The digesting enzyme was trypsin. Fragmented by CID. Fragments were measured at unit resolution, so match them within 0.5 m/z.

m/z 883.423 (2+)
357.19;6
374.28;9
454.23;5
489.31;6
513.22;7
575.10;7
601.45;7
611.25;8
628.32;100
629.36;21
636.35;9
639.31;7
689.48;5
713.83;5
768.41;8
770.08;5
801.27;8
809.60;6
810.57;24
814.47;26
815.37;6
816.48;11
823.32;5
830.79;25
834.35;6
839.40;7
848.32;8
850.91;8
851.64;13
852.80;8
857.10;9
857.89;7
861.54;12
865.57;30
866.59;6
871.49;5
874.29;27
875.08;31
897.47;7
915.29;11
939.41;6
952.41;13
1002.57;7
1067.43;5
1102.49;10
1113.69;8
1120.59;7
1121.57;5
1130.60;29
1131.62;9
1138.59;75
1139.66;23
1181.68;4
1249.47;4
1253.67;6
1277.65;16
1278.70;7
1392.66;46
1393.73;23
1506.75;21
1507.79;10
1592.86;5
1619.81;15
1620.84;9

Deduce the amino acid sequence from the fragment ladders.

For the precursor at m/z 883.423 in charge state 2+, the neutral mass is 1764.831 Da.

The y ladder begins at 19.018 (water plus a proton) and is read from the C-terminus:
y ion 374.28: +355.26 = a gap of unknown composition
y ion 489.31: +115.03 = D
y ion 636.35: +147.04 = F
y ion 851.64: +215.29 = a mass that would fit K/Q + S, or N + T
y ion 952.41: +100.77 = T
y ion 1138.59: +186.18 = a mass that would fit W, or A + D, or E + G, or S + V
y ion 1253.67: +115.08 = D
Step from the final y ion to the whole peptide (MH+): 512.17 = a gap of unknown composition

b ions read from the N-terminal end; the starting point is a proton (1.007):
b ion 513.22: +512.21 = a gap of unknown composition
b ion 628.32: +115.10 = D
b ion 814.47: +186.15 = a mass that would fit W, or A + D, or E + G, or S + V
b ion 1002.57: +188.10 = a mass that would fit G + M, or S + T
b ion 1130.60: +128.03 = K/Q
b ion 1277.65: +147.05 = F
b ion 1392.66: +115.01 = D
b ion 1506.75: +114.09 = N
b ion 1619.81: +113.06 = L/I
Remaining mass between the last b ion and MH+ - H2O: 128.02 = K/Q

b 1002.57 plus y 851.64 differs from the neutral mass plus two protons by 87.36 = S

These singly charged ions give only part of the sequence: (512.21 Da)D(186.15 Da)TS(K/Q)FDNL(K/Q). Any L could be I.

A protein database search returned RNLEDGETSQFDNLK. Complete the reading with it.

512.21 Da is RNLE, whose residues add up to 512.271.
186.15 Da is GE, whose residues add up to 186.064.
Peptide mass: 1764.828 Da (calculated).

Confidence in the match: 0.99
Fragment matches: 357.19: y3-17, 374.28: y3, 489.31: y4, 513.22: b4, 611.25: b5-17, 628.32: b5, 629.36: b5 M+1, 636.35: y5, 639.31: b11^2+, 810.57: b14^2+, 814.47: b7, 815.37: b7 M+1, 851.64: y7, 852.80: y7 M+1, 874.29: parent-18^2+, 897.47: b8-18, 952.41: y8, 1002.57: b9, 1120.59: y10-18, 1130.60: b10, 1131.62: b10 M+1, 1138.59: y10, 1139.66: y10 M+1, 1253.67: y11, 1277.65: b11, 1278.70: b11 M+1, 1392.66: b12, 1393.73: b12 M+1, 1506.75: b13, 1507.79: b13 M+1, 1592.86: y14-17, 1619.81: b14, 1620.84: b14 M+1